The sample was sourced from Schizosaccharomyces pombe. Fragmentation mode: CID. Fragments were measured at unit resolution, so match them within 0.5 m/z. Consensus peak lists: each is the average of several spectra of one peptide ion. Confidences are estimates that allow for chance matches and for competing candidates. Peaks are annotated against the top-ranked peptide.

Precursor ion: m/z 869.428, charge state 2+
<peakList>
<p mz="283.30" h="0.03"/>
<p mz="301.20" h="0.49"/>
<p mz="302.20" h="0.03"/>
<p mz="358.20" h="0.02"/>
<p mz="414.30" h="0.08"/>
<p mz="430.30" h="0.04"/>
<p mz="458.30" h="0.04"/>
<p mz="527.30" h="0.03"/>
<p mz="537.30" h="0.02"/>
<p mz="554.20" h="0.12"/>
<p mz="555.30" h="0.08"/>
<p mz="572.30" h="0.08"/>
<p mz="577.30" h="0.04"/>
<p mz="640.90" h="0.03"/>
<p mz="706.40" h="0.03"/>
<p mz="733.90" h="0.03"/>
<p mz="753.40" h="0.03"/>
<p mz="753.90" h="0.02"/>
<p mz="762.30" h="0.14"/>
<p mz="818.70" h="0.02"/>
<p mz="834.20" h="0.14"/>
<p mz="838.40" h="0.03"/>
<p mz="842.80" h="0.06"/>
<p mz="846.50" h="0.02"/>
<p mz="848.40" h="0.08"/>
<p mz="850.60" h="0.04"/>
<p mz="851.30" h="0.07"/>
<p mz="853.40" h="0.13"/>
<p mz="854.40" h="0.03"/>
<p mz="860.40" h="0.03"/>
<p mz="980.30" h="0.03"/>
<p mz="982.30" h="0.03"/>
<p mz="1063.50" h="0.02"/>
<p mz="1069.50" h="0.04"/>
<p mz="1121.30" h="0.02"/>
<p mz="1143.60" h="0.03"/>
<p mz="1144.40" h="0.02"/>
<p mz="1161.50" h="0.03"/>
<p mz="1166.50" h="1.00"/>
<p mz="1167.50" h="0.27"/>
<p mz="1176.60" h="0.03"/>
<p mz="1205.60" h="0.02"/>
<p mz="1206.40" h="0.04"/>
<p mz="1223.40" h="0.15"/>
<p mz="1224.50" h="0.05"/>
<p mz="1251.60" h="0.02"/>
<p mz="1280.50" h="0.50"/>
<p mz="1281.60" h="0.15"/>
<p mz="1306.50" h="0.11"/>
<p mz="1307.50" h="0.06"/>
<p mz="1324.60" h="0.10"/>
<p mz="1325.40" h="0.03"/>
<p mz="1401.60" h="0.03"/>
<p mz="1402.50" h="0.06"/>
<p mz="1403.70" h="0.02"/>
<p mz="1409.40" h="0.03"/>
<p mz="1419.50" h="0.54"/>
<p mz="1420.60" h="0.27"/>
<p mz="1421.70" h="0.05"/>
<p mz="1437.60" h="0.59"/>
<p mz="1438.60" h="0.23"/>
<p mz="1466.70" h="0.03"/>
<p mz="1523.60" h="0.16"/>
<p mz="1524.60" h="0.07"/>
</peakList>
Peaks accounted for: 301.20 is y3; 414.30 is y4; 577.30 is y5; 706.40 is y6; 853.40 is y7; 982.30 is y8; 1069.50 is y9; 1166.50 is y10; 1280.50 is y11; 640.90 is y11^2+; 1466.70 is y12; 733.90 is y12^2+; 1523.60 is y13; 762.30 is y13^2+; 458.30 is b4; 572.30 is b5; 1161.50 is b10; 1324.60 is b11; 1437.60 is b12; 554.20 is b5-H2O; 1143.60 is b10-H2O; 1306.50 is b11-H2O; 1419.50 is b12-H2O; 430.30 is a4; 860.40 is precursor-H2O^2+; 854.40 is y7 isotope; 1167.50 is y10 isotope; 1281.60 is y11 isotope; 1325.40 is b11 isotope; 1438.60 is b12 isotope; 1524.60 is y13 isotope
Rank 1: TIGWNPSEFEYIPGK, probability 0.99
PTMs: none